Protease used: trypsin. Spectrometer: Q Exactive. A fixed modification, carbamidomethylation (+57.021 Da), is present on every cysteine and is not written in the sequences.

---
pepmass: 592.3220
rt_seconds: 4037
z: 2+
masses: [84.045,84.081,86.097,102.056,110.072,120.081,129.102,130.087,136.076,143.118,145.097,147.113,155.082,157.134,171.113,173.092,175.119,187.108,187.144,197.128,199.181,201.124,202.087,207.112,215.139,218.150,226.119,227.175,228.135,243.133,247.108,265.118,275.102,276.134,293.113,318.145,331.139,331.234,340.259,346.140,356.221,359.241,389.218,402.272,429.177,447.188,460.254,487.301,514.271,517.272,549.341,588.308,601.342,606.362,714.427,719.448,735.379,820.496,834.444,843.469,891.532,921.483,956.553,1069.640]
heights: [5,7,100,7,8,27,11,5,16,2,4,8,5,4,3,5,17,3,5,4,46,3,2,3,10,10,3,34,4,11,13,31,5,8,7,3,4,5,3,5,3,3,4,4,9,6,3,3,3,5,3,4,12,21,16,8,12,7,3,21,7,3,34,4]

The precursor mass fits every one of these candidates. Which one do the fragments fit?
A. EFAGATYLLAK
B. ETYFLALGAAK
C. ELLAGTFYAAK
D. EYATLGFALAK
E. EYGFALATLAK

The answer is D, EYATLGFALAK. Matched b and y fragment ions: 3 for A, 2 for B, 4 for C, 10 for D and 5 for E.

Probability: 99%
Assigned peaks: y1 (147.113), y2 (218.150), y3 (331.234), y4 (402.272), y5 (549.341), y6 (606.362), y7 (719.448), y8 (820.496), y9 (891.532), b2 (293.113), y1-H2O (129.102), y1-NH3 (130.087), y2-NH3 (201.124), b2-H2O (275.102), b3-H2O (346.140), b4-H2O (447.188), a1 (102.056), a2 (265.118), int(LG-CO) (143.118), int(AT-CO) (145.097), int(AT-H2O) (155.082), int(LG) (171.113), int(AT) (173.092), int(TL-CO) (187.144), int(TL-H2O) (197.128), int(TL) (215.139), int(GFA) (276.134), int(LGFA) (389.218), imm(E-H2O) (84.045), imm(K-NH3) (84.081), imm(L/I) (86.097), imm(F) (120.081), imm(Y) (136.076)
Apparently also in the isolation window: ILLEINQAIR [z=2] - y1 (175.119), b2 (227.175), b3 (340.259), y3 (359.241), y4 (487.301), y5 (601.342), y6 (714.427), y7 (843.469), y8 (956.553), y9 (1069.640)